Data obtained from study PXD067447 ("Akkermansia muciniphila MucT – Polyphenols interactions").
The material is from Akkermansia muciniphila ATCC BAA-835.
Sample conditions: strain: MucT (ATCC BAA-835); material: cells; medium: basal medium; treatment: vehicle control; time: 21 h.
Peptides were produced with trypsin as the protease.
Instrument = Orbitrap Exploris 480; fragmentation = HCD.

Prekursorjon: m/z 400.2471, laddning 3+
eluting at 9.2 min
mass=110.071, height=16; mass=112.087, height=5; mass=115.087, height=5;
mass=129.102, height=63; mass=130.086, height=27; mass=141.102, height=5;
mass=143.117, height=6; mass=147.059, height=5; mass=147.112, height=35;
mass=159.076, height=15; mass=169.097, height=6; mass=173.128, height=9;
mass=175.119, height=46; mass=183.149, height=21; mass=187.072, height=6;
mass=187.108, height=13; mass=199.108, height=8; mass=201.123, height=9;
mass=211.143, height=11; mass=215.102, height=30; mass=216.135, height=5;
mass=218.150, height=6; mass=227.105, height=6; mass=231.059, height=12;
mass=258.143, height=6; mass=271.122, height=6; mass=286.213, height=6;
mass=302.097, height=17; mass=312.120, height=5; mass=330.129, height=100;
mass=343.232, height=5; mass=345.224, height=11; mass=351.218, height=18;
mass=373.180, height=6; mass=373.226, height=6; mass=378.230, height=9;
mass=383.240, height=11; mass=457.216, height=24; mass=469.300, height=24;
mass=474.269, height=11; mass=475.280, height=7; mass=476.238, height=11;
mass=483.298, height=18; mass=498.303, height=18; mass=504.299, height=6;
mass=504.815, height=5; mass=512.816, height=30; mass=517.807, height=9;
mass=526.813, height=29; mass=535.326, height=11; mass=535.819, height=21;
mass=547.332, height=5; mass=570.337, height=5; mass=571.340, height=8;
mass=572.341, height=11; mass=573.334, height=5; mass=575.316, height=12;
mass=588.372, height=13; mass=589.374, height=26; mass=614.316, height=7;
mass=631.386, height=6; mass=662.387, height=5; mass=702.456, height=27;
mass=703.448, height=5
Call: RIVETRPLSK
Assignment confidence: 65%
Precursor neutral mass: 1197.719 Da
Fragment ions: 112.087 imm. R-NH3 | 129.102 y1-H2O | 130.086 y1-NH3 | 147.112 y1 | 216.135 y2-H2O | 351.218 y6²⁺ | 378.230 b6²⁺ | 483.298 b8²⁺ | 498.303 b4 | 512.816 y9-H2O²⁺ | 517.807 b9-H2O²⁺ | 526.813 b9²⁺